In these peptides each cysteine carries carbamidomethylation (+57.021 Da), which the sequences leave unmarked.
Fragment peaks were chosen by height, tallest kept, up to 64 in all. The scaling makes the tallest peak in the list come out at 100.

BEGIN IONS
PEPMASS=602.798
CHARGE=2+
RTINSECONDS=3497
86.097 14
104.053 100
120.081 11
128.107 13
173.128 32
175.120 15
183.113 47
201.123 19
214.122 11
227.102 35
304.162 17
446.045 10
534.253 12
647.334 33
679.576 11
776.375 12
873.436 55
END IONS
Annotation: y1+ +R (175.120), y2+ +E (304.162), y4+ +TE (534.253), y5+ +L (647.334), y6+ +E (776.375), y7+ +P (873.436), b2+ +VT (201.123), b2-H2O+ (183.113), a2+ (173.128), internal-PE (227.102), immonium L/I (86.097), immonium M (104.053)
Likeliest peptide: VTMPELTEER
Probability correct: 99%
Modified residues: none
Molecular formula: C50H85N13O19S
Share of listed intensity explained: 87%
Measured neutral mass: 1203.581 Da
Residues the ladder does not order: V1-T2, T7-E8

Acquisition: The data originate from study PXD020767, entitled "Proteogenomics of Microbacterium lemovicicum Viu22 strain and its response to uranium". Organism of origin: Microbacterium sp. LEw-1055. The sample: strain: Viu22. Protease used: trypsin. The mass spectrometer used for acquisition was Q Exactive HF.